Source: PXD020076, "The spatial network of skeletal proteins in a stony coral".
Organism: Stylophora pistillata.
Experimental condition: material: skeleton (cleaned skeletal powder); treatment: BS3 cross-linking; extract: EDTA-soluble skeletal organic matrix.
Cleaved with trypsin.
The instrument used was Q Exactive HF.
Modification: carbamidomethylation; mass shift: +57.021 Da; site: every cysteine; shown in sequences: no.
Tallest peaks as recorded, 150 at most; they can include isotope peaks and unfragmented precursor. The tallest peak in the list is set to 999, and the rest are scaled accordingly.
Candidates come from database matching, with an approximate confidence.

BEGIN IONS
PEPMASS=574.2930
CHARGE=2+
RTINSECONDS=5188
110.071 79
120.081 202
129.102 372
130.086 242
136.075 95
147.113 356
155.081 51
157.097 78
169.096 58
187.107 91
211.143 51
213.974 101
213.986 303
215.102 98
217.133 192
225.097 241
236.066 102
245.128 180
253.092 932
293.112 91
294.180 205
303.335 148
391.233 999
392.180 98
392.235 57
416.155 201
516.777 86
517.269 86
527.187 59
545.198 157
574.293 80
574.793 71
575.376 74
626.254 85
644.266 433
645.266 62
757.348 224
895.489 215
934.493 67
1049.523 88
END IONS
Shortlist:
1. DHYEVIPFK	almost certain, 99%
Calculated mass: 1146.5710 Da | Mass error: +0.4 ppm | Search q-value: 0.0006 | Protein: CUB and zona pellucida-like domain-containing protein 1 (Cuzd1, A0A2B4SE83) | Residues: 241-249 | Species: Stylophora pistillata | Observed mass: 1146.571 Da | Order not shown by the fragments: none
Fragment annotation: y1 +K at 147.113; y2 +F at 294.180; y3 +P at 391.233; y7 at 895.489; y8^2 +H at 516.777; b2 +DH at 253.092; b3 +Y at 416.155; b4 +E at 545.198; b5 +V at 644.266; b6 +I at 757.348; y1-H2O at 129.102; y1-NH3 at 130.086; b4-H2O at 527.187; b5-H2O at 626.254; a2 at 225.097; p^2 at 574.293; int(IP) at 211.143; int(PF-CO) at 217.133; int(PF) at 245.128; int(YE) at 293.112; int(YEV) at 392.180; immonium H at 110.071; immonium F at 120.081; immonium Y at 136.075; y3 M+1 at 392.235; p^2 M+1 at 574.793; b5 M+1 at 645.266